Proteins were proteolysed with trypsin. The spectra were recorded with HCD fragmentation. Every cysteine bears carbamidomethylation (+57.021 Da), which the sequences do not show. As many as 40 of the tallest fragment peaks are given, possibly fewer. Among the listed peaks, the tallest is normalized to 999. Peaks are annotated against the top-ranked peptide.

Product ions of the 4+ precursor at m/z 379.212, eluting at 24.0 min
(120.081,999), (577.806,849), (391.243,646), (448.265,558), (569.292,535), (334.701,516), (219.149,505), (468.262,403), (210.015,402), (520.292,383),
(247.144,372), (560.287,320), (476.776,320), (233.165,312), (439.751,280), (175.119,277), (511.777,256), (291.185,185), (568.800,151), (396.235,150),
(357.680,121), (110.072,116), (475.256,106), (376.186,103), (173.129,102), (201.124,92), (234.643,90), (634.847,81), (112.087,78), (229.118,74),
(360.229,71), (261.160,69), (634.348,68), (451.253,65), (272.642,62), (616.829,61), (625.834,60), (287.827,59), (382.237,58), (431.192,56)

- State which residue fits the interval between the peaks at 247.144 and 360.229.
  The spacing comes out at 113.085. That corresponds to leucine or isoleucine (L/I), residue mass 113.084.

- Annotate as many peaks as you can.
  110.072 is imm. H | 112.087 is imm. R-NH3 | 120.081 is imm. F | 173.129 is internal-LS-CO | 175.119 is y(1) | 201.124 is internal-LS | 219.149 is a(2) | 229.118 is internal-ID | 233.165 is internal-FI-CO | 234.643 is y(3)²⁺ | 247.144 is b(2) | 261.160 is internal-FI | 291.185 is y(4)²⁺ | 334.701 is y(5)²⁺ | 360.229 is b(3) | 376.186 is internal-FID | 382.237 is y(6)-H2O²⁺ | 391.243 is y(6)²⁺ | 439.751 is y(7)-NH3²⁺ | 448.265 is y(7)²⁺ | 451.253 is y(3)-NH3 | 468.262 is y(8)-NH3²⁺ | 475.256 is b(4) | 476.776 is y(8)²⁺ | 511.777 is y(9)-NH3²⁺ | 520.292 is y(9)²⁺ | 568.800 is y(10)-H2O²⁺ | 569.292 is y(10)-NH3²⁺ | 577.806 is y(10)²⁺ | 625.834 is y(11)-NH3²⁺ | 634.348 is y(11)²⁺ | 634.847 is y(11)²⁺+i

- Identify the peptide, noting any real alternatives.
  VFIDSGNLSIHRR
Chance of being right: 0.99

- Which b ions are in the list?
  b2, b3 and b4.

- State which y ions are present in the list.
  y1, y3, y4, y5, y6, y7, y8, y9, y10 and y11.

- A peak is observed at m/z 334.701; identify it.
  The ion y(5)²⁺ accounts for m/z 334.701: the last 5 residues (SIHRR), charge 2+.

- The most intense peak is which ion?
  m/z 120.081 is due to imm. F, that is, the immonium ion of phenylalanine.